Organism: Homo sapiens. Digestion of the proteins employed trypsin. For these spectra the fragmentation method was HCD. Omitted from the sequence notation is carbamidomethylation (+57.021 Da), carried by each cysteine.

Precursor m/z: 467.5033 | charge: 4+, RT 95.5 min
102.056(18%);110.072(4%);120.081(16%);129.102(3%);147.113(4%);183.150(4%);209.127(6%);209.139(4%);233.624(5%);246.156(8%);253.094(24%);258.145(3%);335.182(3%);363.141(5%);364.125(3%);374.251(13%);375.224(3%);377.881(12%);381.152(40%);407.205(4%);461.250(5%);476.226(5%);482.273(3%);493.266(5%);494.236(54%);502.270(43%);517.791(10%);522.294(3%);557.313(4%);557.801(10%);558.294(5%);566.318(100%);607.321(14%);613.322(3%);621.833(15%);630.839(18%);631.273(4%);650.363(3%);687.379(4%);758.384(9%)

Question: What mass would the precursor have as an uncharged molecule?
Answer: Neutral mass: 1865.984 Da; formula: (m/z − 1.00728) × 4.

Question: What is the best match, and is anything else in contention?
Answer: DHQLLEPIRDFEARK, probability 99%

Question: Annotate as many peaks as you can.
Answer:
147.113 → y1
374.251 → y3
650.363 → y5
461.250 → y7++
517.791 → y8++
566.318 → y9++
377.881 → y9+++
630.839 → y10++
687.379 → y11++
253.094 → b2
381.152 → b3
494.236 → b4
607.321 → b5
129.102 → y1-H2O
557.313 → y9-H2O++
557.801 → y9-NH3++
621.833 → y10-H2O++
363.141 → b3-H2O
364.125 → b3-NH3
476.226 → b4-H2O
482.273 → int(PIRD)
758.384 → int(PIRDFE)
102.056 → imm E
110.072 → imm H
120.081 → imm F

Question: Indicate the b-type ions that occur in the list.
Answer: b2, b3, b4 and b5.

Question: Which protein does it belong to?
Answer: Tripartite motif-containing protein 29 (TRIM29, Q14134), residues 210 to 224.

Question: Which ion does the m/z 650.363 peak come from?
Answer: Peak at m/z 650.363, assigned y5: the last 5 residues (FEARK), charge 1+.

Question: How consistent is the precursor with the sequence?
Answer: The theoretical m/z is 467.5010, which gives an error of +5.0 ppm.